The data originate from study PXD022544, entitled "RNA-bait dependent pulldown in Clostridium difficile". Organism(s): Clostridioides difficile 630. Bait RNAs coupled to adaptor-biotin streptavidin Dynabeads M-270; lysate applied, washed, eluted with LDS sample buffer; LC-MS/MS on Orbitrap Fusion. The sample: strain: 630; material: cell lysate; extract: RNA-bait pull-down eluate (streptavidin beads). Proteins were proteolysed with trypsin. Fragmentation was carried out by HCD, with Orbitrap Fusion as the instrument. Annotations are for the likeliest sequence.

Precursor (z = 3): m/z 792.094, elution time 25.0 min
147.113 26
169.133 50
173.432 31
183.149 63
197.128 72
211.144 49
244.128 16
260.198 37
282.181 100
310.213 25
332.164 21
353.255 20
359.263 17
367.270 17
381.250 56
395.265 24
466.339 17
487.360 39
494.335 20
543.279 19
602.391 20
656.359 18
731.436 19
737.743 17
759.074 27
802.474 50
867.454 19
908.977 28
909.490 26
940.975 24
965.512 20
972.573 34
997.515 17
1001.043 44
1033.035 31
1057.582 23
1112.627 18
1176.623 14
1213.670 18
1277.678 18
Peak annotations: 147.11 -> y1 +K, 260.20 -> y2 +I, 359.26 -> y3 +V, 487.36 -> y4 +K, 602.39 -> y5 +D, 731.44 -> y6 +E, 802.47 -> y7 +A, 972.57 -> y9 +GI, 1176.62 -> y11 +GM(ox), 1277.68 -> y12 +T, 867.45 -> y16²⁺, 940.98 -> y17²⁺ +M(ox), 997.52 -> y18²⁺ +I, 1033.04 -> y19²⁺ +A, 759.07 -> y21³⁺ +PL, 197.13 -> b2 +VP, 310.21 -> b3 +L, 381.25 -> b4 +A, 494.34 -> b5 +I, 1112.63 -> y11-CH4SO, 908.98 -> y17-CH4SO²⁺, 1001.04 -> y19-CH4SO²⁺, 169.13 -> a2, 353.26 -> a4, 466.34 -> a5, 183.15 -> internal-PL-CO, 211.14 -> internal-PL, 244.13 -> internal-DK, 282.18 -> internal-PLA, 332.16 -> internal-AIM(ox), 395.27 -> internal-PLAI
Proposed peptide: VPLAIM(ox)AQKETGM(ox)GIAEDKVIK 99%
Monoisotopic mass: 2373.2648 Da; Backbone bonds with an ion: 16 of 21; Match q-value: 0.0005; Organism: Clostridioides difficile; Order not shown by the fragments: A7-E10, G12-M13, G14-I15